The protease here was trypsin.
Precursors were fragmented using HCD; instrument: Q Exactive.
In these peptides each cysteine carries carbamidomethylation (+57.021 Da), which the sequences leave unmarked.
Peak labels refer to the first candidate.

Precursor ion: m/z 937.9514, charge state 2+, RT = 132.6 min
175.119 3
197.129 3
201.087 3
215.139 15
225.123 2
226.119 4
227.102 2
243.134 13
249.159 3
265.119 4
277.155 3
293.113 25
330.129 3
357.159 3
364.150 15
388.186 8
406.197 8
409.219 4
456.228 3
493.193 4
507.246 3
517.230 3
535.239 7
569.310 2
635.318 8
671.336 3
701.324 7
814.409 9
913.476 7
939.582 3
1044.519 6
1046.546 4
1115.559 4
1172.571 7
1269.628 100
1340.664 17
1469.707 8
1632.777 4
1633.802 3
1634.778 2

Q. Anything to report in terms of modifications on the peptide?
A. No modifications to list.

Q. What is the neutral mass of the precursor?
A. The value is 1873.888 Da, the product of (m/z − 1.00728) and 2.

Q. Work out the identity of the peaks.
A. 175.119 (y1+ +R); 409.219 (y3+ +AY); 701.324 (y5+ +YE); 814.409 (y6+ +L); 913.476 (y7+ +V); 1044.519 (y8+ +M); 1115.559 (y9+ +A); 1172.571 (y10+ +G); 1269.628 (y11+ +P); 635.318 (y11++); 1340.664 (y12+ +A); 1469.707 (y13+ +E); 1632.777 (y14+ +Y); 243.134 (b2+ +EI); 406.197 (b3+ +Y); 535.239 (b4+ +E); 225.123 (b2-H2O+); 388.186 (b3-H2O+); 517.230 (b4-H2O+); 215.139 (a2+); 507.246 (a4+); 201.087 (internal EA); 226.119 (internal APG); 249.159 (internal IY-CO); 265.119 (internal YE-CO); 277.155 (internal IY); 293.113 (internal YE); 357.159 (internal PGAM); 364.150 (internal YEA); 456.228 (internal PGAMV); 569.310 (internal PGAMVL)

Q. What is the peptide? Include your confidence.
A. EIYEAPGAMVLYEAYR
Chance of being right: 99%
Could also be: none found

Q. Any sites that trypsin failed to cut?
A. None were missed.